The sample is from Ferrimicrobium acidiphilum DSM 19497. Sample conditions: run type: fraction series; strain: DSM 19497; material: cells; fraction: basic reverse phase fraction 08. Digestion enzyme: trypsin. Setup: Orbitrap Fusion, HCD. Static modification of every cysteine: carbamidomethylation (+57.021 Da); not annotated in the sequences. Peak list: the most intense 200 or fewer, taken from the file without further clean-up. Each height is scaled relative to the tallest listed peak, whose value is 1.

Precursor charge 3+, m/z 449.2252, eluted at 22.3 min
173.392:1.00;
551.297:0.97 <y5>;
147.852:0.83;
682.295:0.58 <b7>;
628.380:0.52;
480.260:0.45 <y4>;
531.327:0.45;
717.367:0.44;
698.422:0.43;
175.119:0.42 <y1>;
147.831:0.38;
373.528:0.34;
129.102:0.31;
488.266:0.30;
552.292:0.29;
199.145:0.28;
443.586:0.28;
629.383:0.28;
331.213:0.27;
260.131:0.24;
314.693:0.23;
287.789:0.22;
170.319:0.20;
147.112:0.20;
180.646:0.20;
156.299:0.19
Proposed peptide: HGSASQNLASFAR (very likely, 90%)
PTMs: none
Calculated monoisotopic mass: 1344.6535 Da
Precursor error: +0.2 ppm
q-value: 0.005
Protein's organism: Ferrimicrobium acidiphilum
Neutral mass: 1344.654 Da
Order not shown by the fragments: H1-N7, S10-A12
Probable second peptide in the scan: RLAM[Oxidation]AGTPSIGVR, 3+, precursor 448.92. Ions: b4 488.266, y5 531.327, y6 628.380, b7 717.367